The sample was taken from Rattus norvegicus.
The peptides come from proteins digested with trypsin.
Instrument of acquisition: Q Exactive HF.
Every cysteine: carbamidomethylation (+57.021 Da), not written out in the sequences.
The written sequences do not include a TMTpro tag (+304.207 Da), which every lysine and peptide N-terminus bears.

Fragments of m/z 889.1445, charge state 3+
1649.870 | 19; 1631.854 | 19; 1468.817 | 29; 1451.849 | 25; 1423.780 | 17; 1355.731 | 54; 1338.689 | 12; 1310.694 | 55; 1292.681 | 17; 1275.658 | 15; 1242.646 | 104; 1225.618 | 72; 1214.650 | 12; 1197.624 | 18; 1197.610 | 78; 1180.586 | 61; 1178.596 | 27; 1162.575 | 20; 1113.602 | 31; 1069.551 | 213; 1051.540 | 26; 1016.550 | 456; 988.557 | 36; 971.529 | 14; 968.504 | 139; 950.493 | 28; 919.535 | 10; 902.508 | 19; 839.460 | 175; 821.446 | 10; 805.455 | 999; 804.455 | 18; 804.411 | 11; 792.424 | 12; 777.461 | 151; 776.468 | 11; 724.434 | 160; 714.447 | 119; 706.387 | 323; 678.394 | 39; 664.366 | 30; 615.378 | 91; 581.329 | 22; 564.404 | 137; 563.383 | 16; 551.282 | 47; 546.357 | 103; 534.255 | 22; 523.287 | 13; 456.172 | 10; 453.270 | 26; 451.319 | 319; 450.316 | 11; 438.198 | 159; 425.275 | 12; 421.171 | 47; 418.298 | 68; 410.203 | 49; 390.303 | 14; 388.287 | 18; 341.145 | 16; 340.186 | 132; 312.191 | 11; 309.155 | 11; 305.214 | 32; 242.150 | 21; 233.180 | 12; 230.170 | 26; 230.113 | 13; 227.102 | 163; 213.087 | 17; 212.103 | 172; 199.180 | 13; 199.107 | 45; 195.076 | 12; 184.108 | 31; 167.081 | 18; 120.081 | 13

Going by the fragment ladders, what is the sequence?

The precursor appears at m/z 889.1445 with charge 3+; its neutral mass is 2664.412 Da.

y-ion series, C-terminus onward, starting at 19.018 (water plus a proton):
y1 451.319: +432.301 = K(+304.21)
y2 564.404: +113.085 = L/I
y3 724.434: +160.030 = C(+57.02)
y4 839.460: +115.026 = D
y5 968.504: +129.044 = E
y6 1069.551: +101.047 = T
y7 1197.610: +128.059 = Q
y8 1310.694: +113.084 = L/I
y9 1423.780: +113.086 = L/I
y11 1649.870: +226.090 = a mass that would fit E + P
Spacing between the final y ion and MH+: 1015.55 = a gap of unknown composition

We read the b series from the N-terminus, starting from a proton (1.007):
b1 418.298: +417.291 = L/I with the terminal +304.21
b2 546.357: +128.059 = Q
b3 706.387: +160.030 = C(+57.02)
b4 805.455: +99.068 = V
b5 902.508: +97.053 = P
b6 1016.550: +114.042 = N
b7 1113.602: +97.052 = P
b8 1242.646: +129.044 = E
b9 1355.731: +113.085 = L/I
b10 1468.817: +113.086 = L/I

The matching sequence is LQCVPNPELLQTEDCLK, which has a calculated mass of 2664.411 Da. The masses do not tell L from I, so that choice is not read from the ladders.

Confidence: 0.99
Assignments: 184.108 is internal PN-CO | 199.107 is internal PE-CO | 212.103 is internal PN | 227.102 is internal PE | 230.113 is internal QT | 242.150 is internal LQ | 305.214 is tag ion | 309.155 is internal PNP | 340.186 is internal PEL | 341.145 is internal NPE | 390.303 is a1 | 418.298 is b1 | 438.198 is internal PNPE | 451.319 is y1 | 453.270 is internal PELL | 546.357 is b2 | 551.282 is internal PNPEL | 564.404 is y2 | 581.329 is internal PELLQ | 664.366 is internal PNPELL | 678.394 is a3 | 706.387 is b3 | 724.434 is y3 | 777.461 is a4 | 805.455 is b4 | 821.446 is y4-H2O | 839.460 is y4 | 902.508 is b5 | 950.493 is y5-H2O | 968.504 is y5 | 988.557 is a6 | 1016.550 is b6 | 1051.540 is y6-H2O | 1069.551 is y6 | 1113.602 is b7 | 1180.586 is y7-NH3 | 1197.610 is y7 | 1214.650 is a8 | 1225.618 is b8-NH3 | 1242.646 is b8 | 1292.681 is y8-H2O | 1310.694 is y8 | 1355.731 is b9 | 1423.780 is y9 | 1468.817 is b10 | 1631.854 is y11-H2O | 1649.870 is y11